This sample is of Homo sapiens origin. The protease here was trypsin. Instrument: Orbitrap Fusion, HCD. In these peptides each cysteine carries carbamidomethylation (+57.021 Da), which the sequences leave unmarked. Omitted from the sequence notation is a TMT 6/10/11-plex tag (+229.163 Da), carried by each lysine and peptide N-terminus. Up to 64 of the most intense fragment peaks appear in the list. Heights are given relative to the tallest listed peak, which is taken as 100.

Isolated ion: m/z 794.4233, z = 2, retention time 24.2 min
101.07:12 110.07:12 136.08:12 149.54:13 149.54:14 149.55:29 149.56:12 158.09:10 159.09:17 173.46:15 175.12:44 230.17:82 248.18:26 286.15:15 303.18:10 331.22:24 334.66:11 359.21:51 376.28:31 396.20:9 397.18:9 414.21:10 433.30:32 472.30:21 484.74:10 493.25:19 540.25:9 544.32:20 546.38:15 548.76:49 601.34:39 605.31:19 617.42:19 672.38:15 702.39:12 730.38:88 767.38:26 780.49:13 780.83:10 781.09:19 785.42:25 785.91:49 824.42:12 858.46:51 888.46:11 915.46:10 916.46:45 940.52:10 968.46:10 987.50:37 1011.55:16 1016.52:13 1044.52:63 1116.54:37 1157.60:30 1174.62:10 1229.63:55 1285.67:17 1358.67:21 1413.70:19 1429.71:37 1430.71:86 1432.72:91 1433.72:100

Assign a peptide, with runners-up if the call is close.
ELEEWQLQQR
Confidence: 0.99

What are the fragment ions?
imm(Q) (101.07); y1-NH3 (158.09); imm(W) (159.09); y1 (175.12); whole tag (230.17); y2-NH3 (286.15); y2 (303.18); a1 (331.22); b1 (359.21); y3-NH3 (414.21); b2 (472.30); y4 (544.32); b3 (601.34); y5 (672.38); a4 (702.39); b4 (730.38); precursor-H2O++ (785.42); precursor-NH3++ (785.91); y6 (858.46); a5 (888.46); b5 (916.46); y7 (987.50); a6 (1016.52); b6 (1044.52); y8 (1116.54); b7 (1157.60); y9 (1229.63); b8 (1285.67)

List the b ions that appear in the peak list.
b1, b2, b3, b4, b5, b6, b7 and b8.

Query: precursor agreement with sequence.
m/z calculated: 794.4201. Resulting error: +4.1 ppm.

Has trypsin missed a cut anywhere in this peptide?
No site was missed.